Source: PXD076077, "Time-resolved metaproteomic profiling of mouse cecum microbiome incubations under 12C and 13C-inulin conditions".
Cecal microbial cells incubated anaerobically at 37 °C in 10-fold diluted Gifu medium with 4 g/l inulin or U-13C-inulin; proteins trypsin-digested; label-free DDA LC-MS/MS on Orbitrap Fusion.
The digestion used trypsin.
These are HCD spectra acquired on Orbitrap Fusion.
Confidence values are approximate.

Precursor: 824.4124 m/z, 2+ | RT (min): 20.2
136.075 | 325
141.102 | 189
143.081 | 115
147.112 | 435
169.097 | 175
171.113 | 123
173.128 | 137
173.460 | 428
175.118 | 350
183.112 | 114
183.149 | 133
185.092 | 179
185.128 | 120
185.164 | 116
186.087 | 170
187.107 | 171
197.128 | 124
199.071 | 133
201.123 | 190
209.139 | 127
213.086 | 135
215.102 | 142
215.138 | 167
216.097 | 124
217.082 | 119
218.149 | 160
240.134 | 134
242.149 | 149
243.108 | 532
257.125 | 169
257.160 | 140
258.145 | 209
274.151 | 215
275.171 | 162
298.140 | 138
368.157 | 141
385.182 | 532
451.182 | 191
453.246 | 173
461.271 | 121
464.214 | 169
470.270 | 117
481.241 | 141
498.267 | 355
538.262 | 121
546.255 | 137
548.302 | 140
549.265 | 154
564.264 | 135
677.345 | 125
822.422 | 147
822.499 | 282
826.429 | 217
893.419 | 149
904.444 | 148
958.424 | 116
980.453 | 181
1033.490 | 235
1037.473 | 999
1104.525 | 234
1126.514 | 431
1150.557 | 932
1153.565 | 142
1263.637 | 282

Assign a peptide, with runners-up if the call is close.
AANQIIGSSEESSVQK (0.99)

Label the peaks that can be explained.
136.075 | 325 none
141.102 | 189 none
143.081 | 115 b2
147.112 | 435 y1
169.097 | 175 none
171.113 | 123 none
173.128 | 137 none
173.460 | 428 none
175.118 | 350 none
183.112 | 114 none
183.149 | 133 none
185.092 | 179 none
185.128 | 120 none
185.164 | 116 none
186.087 | 170 none
187.107 | 171 none
197.128 | 124 none
199.071 | 133 none
201.123 | 190 none
209.139 | 127 none
213.086 | 135 none
215.102 | 142 none
215.138 | 167 none
216.097 | 124 none
217.082 | 119 none
218.149 | 160 none
240.134 | 134 none
242.149 | 149 none
243.108 | 532 none
257.125 | 169 b3
257.160 | 140 y2-18
258.145 | 209 y2-17
274.151 | 215 none
275.171 | 162 y2
298.140 | 138 none
368.157 | 141 b4-17
385.182 | 532 b4
451.182 | 191 none
453.246 | 173 none
461.271 | 121 y4
464.214 | 169 none
470.270 | 117 a5
481.241 | 141 b5-17
498.267 | 355 b5
538.262 | 121 none
546.255 | 137 none
548.302 | 140 y5
549.265 | 154 none
564.264 | 135 none
677.345 | 125 y6
822.422 | 147 none
822.499 | 282 none
826.429 | 217 none
893.419 | 149 y8
904.444 | 148 none
958.424 | 116 none
980.453 | 181 y9
1033.490 | 235 none
1037.473 | 999 y10
1104.525 | 234 none
1126.514 | 431 none
1150.557 | 932 y11
1153.565 | 142 none
1263.637 | 282 y12

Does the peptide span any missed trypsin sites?
No, none.

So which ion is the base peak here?
The peak at m/z 1037.473 belongs to y10, i.e. the last 10 residues (GSSEESSVQK), charge 1+.